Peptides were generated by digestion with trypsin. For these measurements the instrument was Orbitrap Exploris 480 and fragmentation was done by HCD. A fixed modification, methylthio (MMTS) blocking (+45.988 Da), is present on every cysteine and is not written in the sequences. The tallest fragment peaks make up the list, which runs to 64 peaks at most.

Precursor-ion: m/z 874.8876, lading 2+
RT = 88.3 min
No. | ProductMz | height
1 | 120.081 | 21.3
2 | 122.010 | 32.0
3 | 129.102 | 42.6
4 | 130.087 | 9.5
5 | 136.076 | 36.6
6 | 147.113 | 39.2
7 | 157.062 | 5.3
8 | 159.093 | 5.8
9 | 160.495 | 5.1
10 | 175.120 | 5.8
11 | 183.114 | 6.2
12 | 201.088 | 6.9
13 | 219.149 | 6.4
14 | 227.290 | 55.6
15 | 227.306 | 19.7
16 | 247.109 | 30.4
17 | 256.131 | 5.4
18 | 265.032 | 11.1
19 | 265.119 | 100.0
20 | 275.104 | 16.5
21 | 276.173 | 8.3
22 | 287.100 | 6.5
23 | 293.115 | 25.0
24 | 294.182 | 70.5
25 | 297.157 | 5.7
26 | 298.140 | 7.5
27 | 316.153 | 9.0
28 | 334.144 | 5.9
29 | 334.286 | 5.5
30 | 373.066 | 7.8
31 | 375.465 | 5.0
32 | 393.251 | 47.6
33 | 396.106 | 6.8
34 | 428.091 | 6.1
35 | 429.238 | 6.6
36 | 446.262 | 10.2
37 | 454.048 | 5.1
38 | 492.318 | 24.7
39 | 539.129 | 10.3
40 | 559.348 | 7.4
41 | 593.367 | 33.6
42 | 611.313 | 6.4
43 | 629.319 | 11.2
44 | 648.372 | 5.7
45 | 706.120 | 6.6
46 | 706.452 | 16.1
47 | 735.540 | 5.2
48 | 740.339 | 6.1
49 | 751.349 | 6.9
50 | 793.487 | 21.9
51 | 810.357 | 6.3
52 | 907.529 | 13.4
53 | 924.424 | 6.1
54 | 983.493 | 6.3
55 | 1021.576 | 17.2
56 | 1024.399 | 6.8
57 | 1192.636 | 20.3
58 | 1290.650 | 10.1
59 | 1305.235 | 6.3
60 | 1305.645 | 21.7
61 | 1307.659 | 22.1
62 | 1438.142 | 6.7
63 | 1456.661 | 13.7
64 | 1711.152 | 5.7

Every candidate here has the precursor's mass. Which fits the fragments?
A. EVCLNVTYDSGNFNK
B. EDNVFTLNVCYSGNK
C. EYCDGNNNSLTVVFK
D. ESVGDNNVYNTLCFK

Option C: EYCDGNNNSLTVVFK.

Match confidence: 99%
Identified fragments:
immonium F	120.081
y1-H2O	129.102
y1-NH3	130.087
immonium Y	136.076
y1	147.113
internal CD	265.032
a2	265.119
b2-H2O	275.104
y2-H2O	276.173
internal DGN	287.100
b2	293.115
y2	294.182
y3	393.251
y4	492.318
b4-H2O	539.129
y5	593.367
y6	706.452
y7	793.487
y8	907.529
y9	1021.576
y11	1192.636
y12	1307.659
y13	1456.661